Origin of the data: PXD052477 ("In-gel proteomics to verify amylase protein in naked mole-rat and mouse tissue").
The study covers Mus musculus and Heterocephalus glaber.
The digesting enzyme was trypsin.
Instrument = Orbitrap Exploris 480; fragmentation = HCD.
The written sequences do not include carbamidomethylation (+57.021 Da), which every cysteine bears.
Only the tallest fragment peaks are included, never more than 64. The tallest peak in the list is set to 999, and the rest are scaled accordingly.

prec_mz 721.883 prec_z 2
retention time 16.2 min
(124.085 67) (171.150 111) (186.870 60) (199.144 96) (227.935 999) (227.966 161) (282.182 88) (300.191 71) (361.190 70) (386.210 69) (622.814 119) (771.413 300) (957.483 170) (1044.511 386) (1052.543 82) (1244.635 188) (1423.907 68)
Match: VVTVSGEPEQNRK
Match confidence: 0.90
PTMs: none; Chemical formula: C60H103N19O22; Intensity explained: 51%; Cleavages seen: 5 of 12; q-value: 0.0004
Fragment ions:
171.150: a2
199.144: b2
282.182: b3-H2O
300.191: b3
386.210: y6^2
622.814: y11^2
771.413: y6
957.483: y8
1044.511: y9
1244.635: y11